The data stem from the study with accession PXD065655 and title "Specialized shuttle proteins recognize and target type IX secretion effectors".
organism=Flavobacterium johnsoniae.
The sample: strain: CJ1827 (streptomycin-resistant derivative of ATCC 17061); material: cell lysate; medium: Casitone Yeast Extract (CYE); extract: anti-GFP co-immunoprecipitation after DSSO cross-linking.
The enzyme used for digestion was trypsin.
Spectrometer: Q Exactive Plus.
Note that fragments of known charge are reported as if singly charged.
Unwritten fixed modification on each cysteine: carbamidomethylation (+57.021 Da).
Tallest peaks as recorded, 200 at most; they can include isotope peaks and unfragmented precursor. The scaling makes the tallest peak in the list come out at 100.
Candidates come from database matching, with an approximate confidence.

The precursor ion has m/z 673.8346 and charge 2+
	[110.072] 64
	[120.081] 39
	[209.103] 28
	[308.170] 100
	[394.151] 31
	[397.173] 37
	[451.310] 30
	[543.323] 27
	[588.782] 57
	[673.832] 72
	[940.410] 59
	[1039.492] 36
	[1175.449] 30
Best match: VAHVDVSEIM(+31.99)SK
Estimated confidence: 0.35
Alternative assignments: nothing close
Precursor neutral mass: 1345.655 Da
Peaks accounted for: immonium H 110.072 | AH internal 209.103 | b3 308.170 | y3 397.173 | y10 2+ 588.782 | p 2+ 673.832 | y9 1039.492